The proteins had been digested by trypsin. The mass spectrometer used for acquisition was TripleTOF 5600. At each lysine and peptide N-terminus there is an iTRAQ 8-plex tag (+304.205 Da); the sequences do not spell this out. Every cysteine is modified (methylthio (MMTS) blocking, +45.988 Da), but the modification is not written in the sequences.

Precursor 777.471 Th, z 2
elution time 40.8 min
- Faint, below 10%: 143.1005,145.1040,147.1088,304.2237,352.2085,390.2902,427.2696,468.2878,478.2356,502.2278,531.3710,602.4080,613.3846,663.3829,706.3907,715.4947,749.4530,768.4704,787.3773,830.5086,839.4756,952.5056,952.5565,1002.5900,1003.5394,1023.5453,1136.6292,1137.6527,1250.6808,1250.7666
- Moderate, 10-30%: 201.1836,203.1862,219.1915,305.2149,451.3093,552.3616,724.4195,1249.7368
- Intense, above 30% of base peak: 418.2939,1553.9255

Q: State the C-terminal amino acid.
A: Lysine, symbol K.

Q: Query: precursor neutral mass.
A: In daltons, 1552.927, from (m/z − 1.00728) × 2.

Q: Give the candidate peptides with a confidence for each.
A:
  IIALDGDTK (confidence 99%)

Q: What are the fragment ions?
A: {"390.29": "a1", "418.29": "b1", "451.31": "y1", "531.37": "b2", "552.36": "y2", "602.41": "b3", "706.39": "y4-H2O", "715.49": "b4", "724.42": "y4", "768.47": "precursor-H2O++", "830.51": "b5", "952.51": "y6", "1002.59": "b7", "1023.55": "y7", "1136.63": "y8", "1553.93": "precursor"}

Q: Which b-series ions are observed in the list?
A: b1, b2, b3, b4, b5 and b7.